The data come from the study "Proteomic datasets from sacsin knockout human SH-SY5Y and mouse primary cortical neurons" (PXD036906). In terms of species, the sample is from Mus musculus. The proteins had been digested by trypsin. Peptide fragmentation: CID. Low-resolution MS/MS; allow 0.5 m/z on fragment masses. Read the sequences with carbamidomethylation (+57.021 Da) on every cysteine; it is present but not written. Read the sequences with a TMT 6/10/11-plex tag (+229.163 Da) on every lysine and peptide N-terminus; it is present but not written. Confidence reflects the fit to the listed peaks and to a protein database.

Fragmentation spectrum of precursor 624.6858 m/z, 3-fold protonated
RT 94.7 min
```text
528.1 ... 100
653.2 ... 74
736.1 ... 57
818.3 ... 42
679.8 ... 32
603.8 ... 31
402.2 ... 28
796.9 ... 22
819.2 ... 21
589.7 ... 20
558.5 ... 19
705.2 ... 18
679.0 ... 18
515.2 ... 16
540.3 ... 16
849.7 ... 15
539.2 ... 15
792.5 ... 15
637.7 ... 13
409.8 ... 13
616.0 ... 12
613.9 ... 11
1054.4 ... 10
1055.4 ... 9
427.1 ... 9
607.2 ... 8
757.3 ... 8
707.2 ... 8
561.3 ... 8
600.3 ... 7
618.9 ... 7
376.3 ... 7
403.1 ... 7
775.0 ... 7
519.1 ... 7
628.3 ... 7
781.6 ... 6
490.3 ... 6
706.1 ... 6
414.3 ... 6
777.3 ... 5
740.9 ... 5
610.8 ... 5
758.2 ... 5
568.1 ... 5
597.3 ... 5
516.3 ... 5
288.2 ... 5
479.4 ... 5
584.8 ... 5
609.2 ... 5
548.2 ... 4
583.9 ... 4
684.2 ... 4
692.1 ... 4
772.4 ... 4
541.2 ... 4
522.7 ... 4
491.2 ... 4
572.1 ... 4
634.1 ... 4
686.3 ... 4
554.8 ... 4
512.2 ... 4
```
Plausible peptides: {"AEAGFLPEAELLNLR": 0.99}
Modified residues: only the fixed ones; Matched intensity: 54%; Backbone bonds with an ion: 11 of 14; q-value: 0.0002; Organism: Mus musculus; Observed mass: 1871.036 Da; Specificity: one end was not made by the enzyme; Order not fixed by the main ion series: A1-A3, G4-F5
Annotation: y2 (288.2), y3 (402.2), y3 isotope (403.1), b6(2+) (409.8), y8(2+) (479.4), y4 (515.2), y4 isotope (516.3), b8(2+) (522.7), y9(2+) (528.1), b4-18 (540.3), b4-18 isotope (541.2), b9(2+) (558.5), b10-18(2+) (613.9), y5 (628.3), b11(2+) (679.8), y12(2+) (686.3), b5 (705.2), b5 isotope (706.1), b12(2+) (736.1), y6 (757.3), y6 isotope (758.2), b6 (818.3), b6 isotope (819.2), b14(2+) (849.7), y9 (1054.4)